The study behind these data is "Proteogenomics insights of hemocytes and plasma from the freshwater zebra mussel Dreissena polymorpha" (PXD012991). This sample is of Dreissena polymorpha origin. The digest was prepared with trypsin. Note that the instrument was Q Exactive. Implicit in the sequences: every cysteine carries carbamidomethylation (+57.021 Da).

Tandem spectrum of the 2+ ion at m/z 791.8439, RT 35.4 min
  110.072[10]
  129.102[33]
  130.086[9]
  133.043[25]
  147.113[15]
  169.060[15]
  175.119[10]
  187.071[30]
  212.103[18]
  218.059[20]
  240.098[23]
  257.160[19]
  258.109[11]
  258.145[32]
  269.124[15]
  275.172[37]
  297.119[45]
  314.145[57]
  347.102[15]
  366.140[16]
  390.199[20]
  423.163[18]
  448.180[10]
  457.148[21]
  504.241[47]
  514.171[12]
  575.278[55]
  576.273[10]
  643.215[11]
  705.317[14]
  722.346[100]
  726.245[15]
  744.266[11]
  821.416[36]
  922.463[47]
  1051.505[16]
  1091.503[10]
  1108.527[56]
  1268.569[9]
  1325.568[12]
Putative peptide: EGAGCGETVFANDQK
Confidence: near certain, 99%
Lower-ranked matches: -
Monoisotopic mass: 1581.6729 Da
Order taken from the database: E1-G2
Matched peaks:
  110.072[10] "n/a"
  129.102[33] "y1-H2O"
  130.086[9] "y1-NH3"
  133.043[25] "imm. C(cam)"
  147.113[15] "y1"
  169.060[15] "b2-H2O"
  175.119[10] "n/a"
  187.071[30] "b2"
  212.103[18] "n/a"
  218.059[20] "int. GC"
  240.098[23] "b3-H2O"
  257.160[19] "y2-H2O"
  258.109[11] "b3"
  258.145[32] "y2-NH3"
  269.124[15] "n/a"
  275.172[37] "y2"
  297.119[45] "b4-H2O"
  314.145[57] "n/a"
  347.102[15] "int. CGE"
  366.140[16] "n/a"
  390.199[20] "y3"
  423.163[18] "n/a"
  448.180[10] "int. FAND"
  457.148[21] "b5-H2O"
  504.241[47] "y4"
  514.171[12] "b6-H2O"
  575.278[55] "y5"
  576.273[10] "n/a"
  643.215[11] "b7-H2O"
  705.317[14] "y6-NH3"
  722.346[100] "y6"
  726.245[15] "n/a"
  744.266[11] "b8-H2O"
  821.416[36] "y7"
  922.463[47] "y8"
  1051.505[16] "y9"
  1091.503[10] "y10-NH3"
  1108.527[56] "y10"
  1268.569[9] "y11"
  1325.568[12] "y12"